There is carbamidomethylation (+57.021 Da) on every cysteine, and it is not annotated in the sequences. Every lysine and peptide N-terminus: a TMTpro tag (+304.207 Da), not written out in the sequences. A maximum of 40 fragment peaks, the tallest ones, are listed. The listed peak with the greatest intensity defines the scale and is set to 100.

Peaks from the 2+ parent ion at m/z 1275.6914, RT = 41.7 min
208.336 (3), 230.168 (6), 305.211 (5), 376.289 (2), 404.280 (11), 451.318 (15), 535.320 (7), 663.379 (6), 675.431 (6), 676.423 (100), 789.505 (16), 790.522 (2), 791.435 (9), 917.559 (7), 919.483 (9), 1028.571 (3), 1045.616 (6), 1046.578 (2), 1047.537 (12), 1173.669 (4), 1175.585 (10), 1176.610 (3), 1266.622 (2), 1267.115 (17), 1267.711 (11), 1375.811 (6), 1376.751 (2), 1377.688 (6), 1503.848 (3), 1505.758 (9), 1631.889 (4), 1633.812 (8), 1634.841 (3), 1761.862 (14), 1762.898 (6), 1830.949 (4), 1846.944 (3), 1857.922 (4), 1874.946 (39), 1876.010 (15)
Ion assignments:
| m/z | ion |
|---|---|
| 451.318 | y1 +K |
| 676.423 | y3 +PQ |
| 789.505 | y4 +L |
| 917.559 | y5 +Q |
| 1045.616 | y6 +Q |
| 1173.669 | y7 +Q |
| 1375.811 | y9 +TT |
| 1503.848 | y10 +Q |
| 1631.889 | y11 +Q |
| 404.280 | b1 +V |
| 535.320 | b2 +M |
| 663.379 | b3 +Q |
| 791.435 | b4 +Q |
| 919.483 | b5 +Q |
| 1047.537 | b6 +Q |
| 1175.585 | b7 +Q |
| 1377.688 | b9 +TT |
| 1505.758 | b10 +Q |
| 1633.812 | b11 +Q |
| 1761.862 | b12 +Q |
| 1874.946 | b13 +L |
| 1857.922 | b13-NH3 |
| 376.289 | a1 |
| 305.211 | intact tag |
Rank 1: VMQQQQQTTQQQLPQK
Chance of being right: 99%
Modifications: only the fixed ones; Explained intensity: 78%; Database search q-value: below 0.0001; Protein match: Splicing factor 3A subunit 1 (SF3A1, Q15459); Position in protein: 116-131; Stretches of unproven order: P14-Q15

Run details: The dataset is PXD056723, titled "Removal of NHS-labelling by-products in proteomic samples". Species in the dataset: Homo sapiens and Bos taurus. Recorded for this sample: strain: Expi293; material: cell line tryptic peptides; treatment: Tris quench. Protease: trypsin. Mass spectrometer: Orbitrap Ascend. Fragmentation method: HCD.